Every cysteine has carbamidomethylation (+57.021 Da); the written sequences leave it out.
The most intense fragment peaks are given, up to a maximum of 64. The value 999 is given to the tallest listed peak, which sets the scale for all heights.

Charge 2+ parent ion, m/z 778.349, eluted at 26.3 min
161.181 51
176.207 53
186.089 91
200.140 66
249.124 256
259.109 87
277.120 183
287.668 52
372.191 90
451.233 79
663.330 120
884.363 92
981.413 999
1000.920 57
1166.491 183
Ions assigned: 451.233 = y3, 884.363 = y7, 981.413 = y8, 1166.491 = y10, 277.120 = b2, 259.109 = b2-18, 372.191 = b3-18, 249.124 = a2, 186.089 = int(GQ)
Plausible peptides:
1. EFIGQPGCTDFER (0.90)
Theoretical neutral mass: 1554.6773 Da | Backbone bonds with an ion: 5 of 12 | Order taken from the database: E1-F2, G4-Q5, G7-D10, F11-R13

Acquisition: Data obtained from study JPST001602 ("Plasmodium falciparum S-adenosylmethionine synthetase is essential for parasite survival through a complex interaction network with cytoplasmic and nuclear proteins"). The sample: organism: Plasmodium falciparum; strain: NF54; extract: streptavidin pull-down of biotinylated proteins; method: nanoLC-MS/MS Orbitrap Exploris 480 DDA positive mode. The peptides result from digestion with trypsin. Fragmentation was carried out by HCD.